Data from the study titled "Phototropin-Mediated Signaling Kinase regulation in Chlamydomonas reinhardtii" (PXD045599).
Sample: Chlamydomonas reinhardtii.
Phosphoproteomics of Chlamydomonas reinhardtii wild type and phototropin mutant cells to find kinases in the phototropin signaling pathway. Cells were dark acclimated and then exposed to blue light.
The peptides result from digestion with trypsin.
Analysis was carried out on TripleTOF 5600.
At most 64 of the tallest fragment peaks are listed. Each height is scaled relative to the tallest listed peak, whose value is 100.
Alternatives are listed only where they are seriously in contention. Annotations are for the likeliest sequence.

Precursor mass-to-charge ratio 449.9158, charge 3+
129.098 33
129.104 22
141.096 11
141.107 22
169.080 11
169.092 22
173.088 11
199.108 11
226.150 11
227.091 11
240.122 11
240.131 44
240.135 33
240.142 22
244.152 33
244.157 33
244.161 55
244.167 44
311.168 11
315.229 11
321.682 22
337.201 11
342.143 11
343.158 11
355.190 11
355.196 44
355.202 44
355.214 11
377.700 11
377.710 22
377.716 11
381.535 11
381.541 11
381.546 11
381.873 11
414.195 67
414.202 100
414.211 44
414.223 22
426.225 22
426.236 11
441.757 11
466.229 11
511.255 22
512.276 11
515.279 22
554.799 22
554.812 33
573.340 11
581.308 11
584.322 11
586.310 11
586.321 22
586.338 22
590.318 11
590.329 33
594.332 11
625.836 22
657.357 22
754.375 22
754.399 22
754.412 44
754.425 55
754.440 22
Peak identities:
ion	m/z
y2 +PK	244.167
y5 +AAE	515.279
y6 +A	586.321
y7 +A	657.357
y8 +P	754.412
y8++	377.710
y9++ +K	441.757
y11++ +PE	554.799
y12++ +A	590.318
y13++ +A	625.836
b3 +PAA	240.135
b5 +PE	466.229
b6 +K	594.332
y1-H2O	129.104
y3-H2O	355.196
y4-H2O	426.236
y12-H2O++	581.308
int. PAAAAE	511.255
Potential peptides:
1. PAAPEKPAAAAEPK - 0.99
Formula: C60H98N16O19 | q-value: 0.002 | From protein: NAD(P)-binding domain-containing protein (CHLRE_06g269050v5, A0A2K3DN68) | Protein positions: 465-478 | Organism: Chlamydomonas reinhardtii